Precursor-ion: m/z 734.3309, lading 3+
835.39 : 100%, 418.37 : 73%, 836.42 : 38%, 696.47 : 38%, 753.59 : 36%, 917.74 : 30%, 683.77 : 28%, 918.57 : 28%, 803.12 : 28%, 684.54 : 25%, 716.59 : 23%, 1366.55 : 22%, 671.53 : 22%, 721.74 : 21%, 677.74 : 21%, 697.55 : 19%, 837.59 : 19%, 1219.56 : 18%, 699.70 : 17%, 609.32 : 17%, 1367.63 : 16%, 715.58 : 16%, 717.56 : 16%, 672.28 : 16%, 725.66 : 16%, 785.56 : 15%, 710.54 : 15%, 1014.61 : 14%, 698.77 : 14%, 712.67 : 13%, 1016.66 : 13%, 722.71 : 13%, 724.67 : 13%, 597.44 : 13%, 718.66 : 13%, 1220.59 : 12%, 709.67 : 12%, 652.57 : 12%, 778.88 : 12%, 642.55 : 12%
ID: GLPVTEVSDYTGFPEMMDGR
P(correct): 90%
Precursor mass error: -4.9 ppm
Explained intensity: 52%
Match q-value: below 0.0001
Order not shown by the fragments: G1-E6, S8-D9, Y10-G12, P14-E15, M16-R20
Assigned peaks: {"418.37": "y7++", "597.44": "b6", "609.32": "y5", "652.57": "y11++", "683.77": "b13++", "696.47": "b7", "697.55": "b7 iso1", "753.59": "y13++", "803.12": "y14++", "835.39": "y7", "836.42": "y7 iso1", "1219.56": "b12", "1220.59": "b12 iso1", "1366.55": "b13", "1367.63": "b13 iso1"}

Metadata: Protease for the digest: trypsin. Recorded on LTQ Orbitrap Velos. The fragment scans are low resolution (about ±0.5 m/z).